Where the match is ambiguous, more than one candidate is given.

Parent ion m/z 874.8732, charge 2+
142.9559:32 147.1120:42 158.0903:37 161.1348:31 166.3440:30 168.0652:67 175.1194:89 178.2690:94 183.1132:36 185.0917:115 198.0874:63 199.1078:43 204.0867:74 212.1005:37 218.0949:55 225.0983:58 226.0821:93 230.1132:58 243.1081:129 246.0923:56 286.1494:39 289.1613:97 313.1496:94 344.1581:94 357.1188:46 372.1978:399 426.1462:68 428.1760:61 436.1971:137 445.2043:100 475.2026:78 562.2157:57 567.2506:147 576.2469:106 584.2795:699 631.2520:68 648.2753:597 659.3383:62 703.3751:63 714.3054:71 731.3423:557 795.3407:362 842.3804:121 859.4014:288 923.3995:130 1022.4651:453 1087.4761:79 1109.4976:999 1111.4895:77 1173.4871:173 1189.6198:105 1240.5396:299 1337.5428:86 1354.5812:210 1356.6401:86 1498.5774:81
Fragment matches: 175.1194 [y1] | 289.1613 [y2] | 436.1971 [y3] | 648.2753 [y5] | 795.3407 [y6] | 923.3995 [y7] | 1173.4871 [y9] | 445.2043 [b4] | 576.2469 [b5] | 158.0903 [y1-NH3] | 372.1978 [y3-CH4SO] | 584.2795 [y5-CH4SO] | 631.2520 [y5-NH3] | 731.3423 [y6-CH4SO] | 859.4014 [y7-CH4SO] | 1022.4651 [y8-CH4SO] | 1109.4976 [y9-CH4SO] | 1240.5396 [y10-CH4SO] | 1354.5812 [y11-CH4SO] | 185.0917 [b2-H2O] | 313.1496 [b3-H2O] | 428.1760 [b4-NH3] | 344.1581 [int. TQN]
Best hit: TTQNMSYQFPDM[+15.9949]NR [firm]
Molecular formula: C72H109N21O26S2
Monoisotopic mass: 1747.7294 Da
Cleavages seen: 8 of 13
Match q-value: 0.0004
Measured neutral mass: 1747.732 Da
Residues the ladder does not order: T1-N4, S6-Y7, P10-D11

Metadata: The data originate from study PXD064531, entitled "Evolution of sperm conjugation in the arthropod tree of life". Digestion protease: trypsin. Data were collected on Orbitrap Fusion Lumos.